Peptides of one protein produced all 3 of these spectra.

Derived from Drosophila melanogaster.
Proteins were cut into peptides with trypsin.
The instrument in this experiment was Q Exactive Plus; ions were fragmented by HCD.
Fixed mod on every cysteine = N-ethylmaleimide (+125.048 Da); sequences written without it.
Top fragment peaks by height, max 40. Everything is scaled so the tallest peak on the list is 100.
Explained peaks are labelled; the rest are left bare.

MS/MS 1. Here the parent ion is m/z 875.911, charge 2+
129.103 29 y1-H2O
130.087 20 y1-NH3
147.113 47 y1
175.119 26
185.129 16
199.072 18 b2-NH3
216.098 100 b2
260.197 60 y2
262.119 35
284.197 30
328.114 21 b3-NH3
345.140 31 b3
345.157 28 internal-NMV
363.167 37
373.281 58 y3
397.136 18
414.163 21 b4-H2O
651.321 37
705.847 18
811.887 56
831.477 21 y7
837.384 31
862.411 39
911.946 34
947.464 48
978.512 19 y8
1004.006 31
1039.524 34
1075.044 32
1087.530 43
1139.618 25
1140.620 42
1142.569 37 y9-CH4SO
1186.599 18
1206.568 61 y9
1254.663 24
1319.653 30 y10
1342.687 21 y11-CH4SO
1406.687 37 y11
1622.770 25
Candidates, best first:
1. TNESLCM[+15.9949]NNMVILK | 0.95

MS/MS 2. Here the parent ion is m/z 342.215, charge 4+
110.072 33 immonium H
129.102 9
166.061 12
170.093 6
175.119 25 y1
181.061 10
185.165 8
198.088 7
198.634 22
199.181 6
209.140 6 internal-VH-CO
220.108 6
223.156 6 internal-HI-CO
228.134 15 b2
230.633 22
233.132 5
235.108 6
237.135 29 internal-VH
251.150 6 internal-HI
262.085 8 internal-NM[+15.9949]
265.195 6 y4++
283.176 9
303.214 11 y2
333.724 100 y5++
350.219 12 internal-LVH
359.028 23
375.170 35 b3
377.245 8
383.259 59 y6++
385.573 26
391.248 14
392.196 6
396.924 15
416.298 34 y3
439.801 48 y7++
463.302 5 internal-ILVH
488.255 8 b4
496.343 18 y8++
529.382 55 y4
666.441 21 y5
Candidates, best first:
1. LNM[+15.9949]ILVHILKR | 0.99

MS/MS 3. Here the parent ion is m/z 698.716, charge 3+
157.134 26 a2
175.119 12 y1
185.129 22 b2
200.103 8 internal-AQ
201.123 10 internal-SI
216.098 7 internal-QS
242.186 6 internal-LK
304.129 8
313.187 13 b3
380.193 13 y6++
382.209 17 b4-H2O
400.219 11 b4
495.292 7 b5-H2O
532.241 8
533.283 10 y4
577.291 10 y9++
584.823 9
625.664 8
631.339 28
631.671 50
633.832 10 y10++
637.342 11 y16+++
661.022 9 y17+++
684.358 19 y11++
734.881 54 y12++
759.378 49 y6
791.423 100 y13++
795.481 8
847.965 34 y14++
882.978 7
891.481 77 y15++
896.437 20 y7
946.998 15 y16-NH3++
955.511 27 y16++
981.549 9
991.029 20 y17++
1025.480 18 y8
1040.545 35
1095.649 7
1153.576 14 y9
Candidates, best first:
1. LAQSILTTLKEHPEAWTR | 0.99

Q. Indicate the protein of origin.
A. Exportin-1 (emb, Q9TVM2).

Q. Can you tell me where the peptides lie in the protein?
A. LAQSILTTLKEHPEAWTR (42-59), LNMILVHILKR (127-137), TNESLCMNNMVILK (156-169).

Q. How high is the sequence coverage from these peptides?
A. The peptides include 43 of the 1063 residues of the protein (4%).